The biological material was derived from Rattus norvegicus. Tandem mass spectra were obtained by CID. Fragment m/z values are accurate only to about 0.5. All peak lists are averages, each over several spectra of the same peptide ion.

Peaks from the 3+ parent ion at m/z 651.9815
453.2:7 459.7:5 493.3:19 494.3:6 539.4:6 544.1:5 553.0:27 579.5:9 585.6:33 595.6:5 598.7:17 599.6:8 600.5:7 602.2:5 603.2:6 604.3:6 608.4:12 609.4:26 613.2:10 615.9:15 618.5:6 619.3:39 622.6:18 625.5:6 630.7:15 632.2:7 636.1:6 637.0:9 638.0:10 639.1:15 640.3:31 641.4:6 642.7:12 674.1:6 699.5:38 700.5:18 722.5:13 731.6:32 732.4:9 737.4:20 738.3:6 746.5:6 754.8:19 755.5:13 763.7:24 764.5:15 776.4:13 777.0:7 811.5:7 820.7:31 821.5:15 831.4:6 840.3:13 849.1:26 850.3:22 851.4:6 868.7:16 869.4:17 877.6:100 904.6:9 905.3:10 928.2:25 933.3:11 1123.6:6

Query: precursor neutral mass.
1952.923 Da = 3 × (m/z − 1.00728).

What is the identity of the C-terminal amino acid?
Lysine (K).

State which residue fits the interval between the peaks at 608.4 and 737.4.
Measured gap 129.0 versus residue mass 129.0: a match to glutamate (E).

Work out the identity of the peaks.
493.3: y4+ | 608.4: y5+ +D | 737.4: y6+ +E | 1123.6: y10+ | 630.7: y11++ +H | 699.5: y12++ +H | 820.7: y14++ +IE | 877.6: y15++ +N | 585.6: y15+++ | 928.2: y16++ +T | 619.3: y16+++ | 831.4: b7+ | 459.7: b8++ +S | 553.0: b10++ +GE | 609.4: b11++ +L | 674.1: b12++ +E | 731.6: b13++ +D | 904.6: b16++ +FQA | 722.5: b13-H2O++ | 494.3: y4+ M+1 | 738.3: y6+ M+1

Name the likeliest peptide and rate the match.
VTNIEHHSGELEDFQAK - very high

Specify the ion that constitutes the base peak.
m/z 877.6 is labelled y15++, which refers to the last 15 residues (NIEHHSGELEDFQAK), charge 2+.

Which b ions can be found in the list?
b7, b8, b10, b11, b12, b13 and b16.